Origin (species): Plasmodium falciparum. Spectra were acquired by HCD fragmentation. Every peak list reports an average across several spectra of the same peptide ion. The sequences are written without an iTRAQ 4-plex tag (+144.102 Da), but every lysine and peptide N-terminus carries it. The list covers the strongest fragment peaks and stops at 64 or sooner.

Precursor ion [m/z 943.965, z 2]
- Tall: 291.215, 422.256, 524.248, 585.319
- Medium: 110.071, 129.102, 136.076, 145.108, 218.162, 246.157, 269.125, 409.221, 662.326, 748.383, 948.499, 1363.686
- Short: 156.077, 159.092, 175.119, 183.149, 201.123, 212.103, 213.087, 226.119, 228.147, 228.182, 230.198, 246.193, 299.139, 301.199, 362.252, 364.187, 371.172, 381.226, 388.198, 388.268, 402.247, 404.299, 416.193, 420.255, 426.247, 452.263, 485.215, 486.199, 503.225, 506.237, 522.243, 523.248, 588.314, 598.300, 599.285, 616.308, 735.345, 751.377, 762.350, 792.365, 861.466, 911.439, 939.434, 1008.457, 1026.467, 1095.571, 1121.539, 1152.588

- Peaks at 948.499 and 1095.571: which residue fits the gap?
  A difference of 147.072 is observed; it matches phenylalanine (F), residue mass 147.068.

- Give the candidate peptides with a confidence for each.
  * TYDPNGFSLYYMK | very high

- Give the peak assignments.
  m/z 136.076: imm Y
m/z 145.108: intact tag
m/z 201.123: internal-SL
m/z 212.103: internal-PN
m/z 213.087: internal-DP
m/z 218.162: a1
m/z 246.157: b1
m/z 269.125: internal-PNG
m/z 291.215: y1
m/z 364.187: internal-SLY
m/z 381.226: a2
m/z 409.221: b2
m/z 416.193: internal-PNGF
m/z 422.256: y2
m/z 503.225: internal-PNGFS
m/z 506.237: b3-H2O
m/z 524.248: b3
m/z 585.319: y3
m/z 616.308: internal-PNGFSL
m/z 735.345: b5
m/z 748.383: y4
m/z 792.365: b6
m/z 861.466: y5
m/z 911.439: a7
m/z 939.434: b7
m/z 948.499: y6
m/z 1008.457: b8-H2O
m/z 1026.467: b8
m/z 1095.571: y7
m/z 1121.539: b9-H2O
m/z 1152.588: y8
m/z 1363.686: y10